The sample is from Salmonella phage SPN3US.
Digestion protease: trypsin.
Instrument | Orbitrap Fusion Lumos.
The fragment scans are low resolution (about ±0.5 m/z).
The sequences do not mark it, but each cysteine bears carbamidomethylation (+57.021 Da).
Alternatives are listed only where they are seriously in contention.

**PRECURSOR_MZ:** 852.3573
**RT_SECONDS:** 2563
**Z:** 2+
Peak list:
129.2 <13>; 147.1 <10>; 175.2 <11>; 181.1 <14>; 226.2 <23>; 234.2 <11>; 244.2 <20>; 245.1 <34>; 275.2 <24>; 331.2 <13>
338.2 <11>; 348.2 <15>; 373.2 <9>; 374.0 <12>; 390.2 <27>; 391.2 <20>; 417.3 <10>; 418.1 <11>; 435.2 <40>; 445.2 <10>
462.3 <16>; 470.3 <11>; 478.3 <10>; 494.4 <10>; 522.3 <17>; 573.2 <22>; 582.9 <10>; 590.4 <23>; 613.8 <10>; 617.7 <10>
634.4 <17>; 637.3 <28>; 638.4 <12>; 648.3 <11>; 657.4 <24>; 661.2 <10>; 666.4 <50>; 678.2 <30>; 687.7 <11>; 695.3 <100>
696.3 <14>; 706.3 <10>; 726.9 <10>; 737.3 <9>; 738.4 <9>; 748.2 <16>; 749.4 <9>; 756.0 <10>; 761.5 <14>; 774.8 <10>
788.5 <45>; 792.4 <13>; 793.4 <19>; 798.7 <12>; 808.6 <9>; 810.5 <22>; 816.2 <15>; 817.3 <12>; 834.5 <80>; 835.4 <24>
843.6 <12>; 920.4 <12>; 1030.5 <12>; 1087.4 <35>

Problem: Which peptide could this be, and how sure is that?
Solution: ENEPM[Oxidation]GGYDPYSNSK, probability 90%

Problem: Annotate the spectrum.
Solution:
mz,ion
147.1,y1
234.2,y2
348.2,y3
435.2,y4
695.3,y6
810.5,y7
1030.5,y9
1087.4,y10
617.7,y11 2+
666.4,y12 2+
244.2,b2
373.2,b3
470.3,b4
331.2,y3-NH3
417.3,y4-H2O
418.1,y4-NH3
678.2,y6-NH3
792.4,y7-H2O
226.2,b2-H2O
657.4,b6-NH3 or y12-H2O 2+
843.6,prec-H2O 2+
696.3,y6 iso1

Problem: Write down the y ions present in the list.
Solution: y1, y2, y3, y4, y6, y7, y9, y10, y11 and y12.

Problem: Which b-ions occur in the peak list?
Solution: b2, b3 and b4.